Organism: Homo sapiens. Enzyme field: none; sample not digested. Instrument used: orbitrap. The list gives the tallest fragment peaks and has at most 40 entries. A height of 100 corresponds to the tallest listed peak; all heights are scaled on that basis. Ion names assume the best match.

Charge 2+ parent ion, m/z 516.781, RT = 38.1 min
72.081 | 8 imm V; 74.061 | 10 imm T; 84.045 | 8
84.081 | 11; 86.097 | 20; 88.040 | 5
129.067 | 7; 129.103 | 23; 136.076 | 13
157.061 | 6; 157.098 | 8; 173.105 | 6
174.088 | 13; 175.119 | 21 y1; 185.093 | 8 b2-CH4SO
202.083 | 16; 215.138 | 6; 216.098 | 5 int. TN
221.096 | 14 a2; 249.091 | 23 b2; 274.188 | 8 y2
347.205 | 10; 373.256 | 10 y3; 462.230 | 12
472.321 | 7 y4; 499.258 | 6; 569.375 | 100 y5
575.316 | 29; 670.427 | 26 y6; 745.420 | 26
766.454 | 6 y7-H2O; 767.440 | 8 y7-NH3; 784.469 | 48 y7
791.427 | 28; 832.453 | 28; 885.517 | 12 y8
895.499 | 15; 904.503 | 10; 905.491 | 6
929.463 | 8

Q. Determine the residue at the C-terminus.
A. That is arginine (R).

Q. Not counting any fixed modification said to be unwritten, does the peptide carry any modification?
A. Yes. To report: oxidation on M1.

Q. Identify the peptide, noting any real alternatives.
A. M[Oxidation]TNTPVVVR
Probability: 99%

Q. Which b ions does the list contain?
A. b2.

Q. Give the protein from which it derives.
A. Pyrroline-5-carboxylate reductase 1, mitochondrial (PYCR1, P32322), residues 121 to 129.